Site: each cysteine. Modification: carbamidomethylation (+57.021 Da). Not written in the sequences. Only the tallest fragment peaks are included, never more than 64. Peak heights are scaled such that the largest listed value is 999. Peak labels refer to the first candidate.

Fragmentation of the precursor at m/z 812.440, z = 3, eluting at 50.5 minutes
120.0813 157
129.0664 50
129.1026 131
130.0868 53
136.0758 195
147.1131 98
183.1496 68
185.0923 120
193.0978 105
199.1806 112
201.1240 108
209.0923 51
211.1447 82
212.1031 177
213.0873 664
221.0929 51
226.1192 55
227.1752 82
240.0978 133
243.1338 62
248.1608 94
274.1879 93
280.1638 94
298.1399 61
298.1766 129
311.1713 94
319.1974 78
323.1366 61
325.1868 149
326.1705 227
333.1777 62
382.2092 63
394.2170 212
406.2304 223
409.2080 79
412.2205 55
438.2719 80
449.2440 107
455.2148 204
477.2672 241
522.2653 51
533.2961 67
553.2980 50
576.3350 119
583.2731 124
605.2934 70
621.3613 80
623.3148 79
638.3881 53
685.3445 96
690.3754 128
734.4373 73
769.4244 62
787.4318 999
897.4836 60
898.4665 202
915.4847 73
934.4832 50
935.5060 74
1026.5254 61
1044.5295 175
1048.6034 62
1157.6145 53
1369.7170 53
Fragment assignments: y1-H2O+ at 129.1026, y1-NH3+ at 130.0868, y1+ at 147.1131, int(PL-CO) at 183.1496, int(SP) at 185.0923, a2+ at 199.1806, int(LS) at 201.1240, int(PL) at 211.1447, int(PN) at 212.1031, int(PD) at 213.0873, int(QP) at 226.1192, b2+ at 227.1752, int(IE) at 243.1338, y2+ at 248.1608, int(LSP-H2O) at 280.1638, int(LSP) at 298.1766, int(PNV) at 311.1713, y3+ at 319.1974, int(PLN) at 325.1868, int(IPD) at 326.1705, int(PNVA) at 382.2092, y8++ at 394.2170, y4+ at 406.2304, int(SPLN) at 412.2205, int(PLNL) at 438.2719, y9-H2O++ at 449.2440, int(PDIE) at 455.2148, y5+ at 477.2672, int(PLNLN[+0.9840]) at 553.2980, y6+ at 576.3350, int(PDIEQ) at 583.2731, b6-NH3+ at 621.3613, b6+ at 638.3881, y13++ at 685.3445, y7+ at 690.3754, b7-NH3+ at 734.4373, y8-H2O+ at 769.4244, y8+ at 787.4318, y9-H2O+ at 897.4836, y9-NH3+ at 898.4665, y9+ at 915.4847, y10-H2O+ at 1026.5254, y10+ at 1044.5295, b10-H2O+ at 1048.6034, y11+ at 1157.6145
Possible peptides:
* ILSPLNLN[+0.9840]SIPDIEQPNVASATK - 95%
Modifications: deamidation on N8 | Monoisotopic mass: 2434.2955 Da | Share of listed intensity explained: 80% | Cleavages seen: 14 of 22 | From protein: Arrestin domain-containing protein 1 (ARRDC1, Q8N5I2) | Location: 132-154 | Taxon: Homo sapiens | Order taken from the database: S3-N6, L7-I10, P11-D12

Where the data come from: The material is from Homo sapiens. Peptide fragmentation: HCD.